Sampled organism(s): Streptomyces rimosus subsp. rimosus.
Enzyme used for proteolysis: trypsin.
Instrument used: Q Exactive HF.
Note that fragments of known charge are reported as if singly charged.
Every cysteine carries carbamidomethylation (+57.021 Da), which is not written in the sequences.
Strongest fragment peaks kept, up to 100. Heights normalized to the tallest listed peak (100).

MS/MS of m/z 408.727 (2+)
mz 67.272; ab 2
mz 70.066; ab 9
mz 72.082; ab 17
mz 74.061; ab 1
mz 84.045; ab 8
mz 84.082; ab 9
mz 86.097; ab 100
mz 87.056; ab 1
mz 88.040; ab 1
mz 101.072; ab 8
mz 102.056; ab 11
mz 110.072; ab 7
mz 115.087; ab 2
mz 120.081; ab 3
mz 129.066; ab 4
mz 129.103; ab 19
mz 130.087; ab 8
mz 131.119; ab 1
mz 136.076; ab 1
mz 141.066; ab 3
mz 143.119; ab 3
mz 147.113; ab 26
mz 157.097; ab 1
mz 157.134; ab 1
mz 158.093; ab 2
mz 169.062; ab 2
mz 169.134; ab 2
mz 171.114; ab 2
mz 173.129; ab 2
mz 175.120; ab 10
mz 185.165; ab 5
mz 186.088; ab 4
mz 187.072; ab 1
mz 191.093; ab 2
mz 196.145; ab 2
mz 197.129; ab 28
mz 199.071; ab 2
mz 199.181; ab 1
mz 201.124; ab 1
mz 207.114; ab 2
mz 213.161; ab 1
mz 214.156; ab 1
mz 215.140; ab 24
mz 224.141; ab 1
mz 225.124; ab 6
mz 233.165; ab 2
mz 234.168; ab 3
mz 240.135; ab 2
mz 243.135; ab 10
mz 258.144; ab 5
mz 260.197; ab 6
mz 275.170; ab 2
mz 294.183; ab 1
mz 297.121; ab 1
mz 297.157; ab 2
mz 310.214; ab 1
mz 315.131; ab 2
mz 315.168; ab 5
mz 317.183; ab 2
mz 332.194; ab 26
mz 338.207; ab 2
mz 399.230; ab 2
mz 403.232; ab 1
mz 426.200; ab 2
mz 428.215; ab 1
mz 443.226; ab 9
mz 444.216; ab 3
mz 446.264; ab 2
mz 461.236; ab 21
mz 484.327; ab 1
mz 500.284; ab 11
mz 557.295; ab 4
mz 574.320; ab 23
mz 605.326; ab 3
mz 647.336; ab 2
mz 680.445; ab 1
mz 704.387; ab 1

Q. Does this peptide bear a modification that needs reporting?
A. No, none to report.

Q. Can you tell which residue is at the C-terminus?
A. K = lysine.

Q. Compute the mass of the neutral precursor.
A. Result 815.439 Da; calc: (m/z − 1.00728) × 2.

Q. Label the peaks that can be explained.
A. 84.05 is imm. E-H2O, 84.08 is imm. K-NH3, 86.10 is imm. L/I, 101.07 is imm. Q, 102.06 is a1, 129.10 is y1-H2O, 130.09 is y1-NH3, 147.11 is y1, 158.09 is int(GQ-CO), 169.06 is int(EG-H2O), 186.09 is int(GQ), 187.07 is int(EG), 215.14 is a2, 225.12 is b2-H2O, 243.14 is b2, 258.14 is y2-NH3, 275.17 is y2, 297.12 is int(EGQ-H2O), 315.13 is int(EGQ), 315.17 is y3-NH3, 332.19 is y3, 338.21 is b3-H2O, 428.22 is int(LEGQ), 443.23 is y4-H2O, 461.24 is y4, 557.30 is y5-NH3, 574.32 is y5

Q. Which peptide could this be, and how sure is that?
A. ELLEGQK
Probability: 99%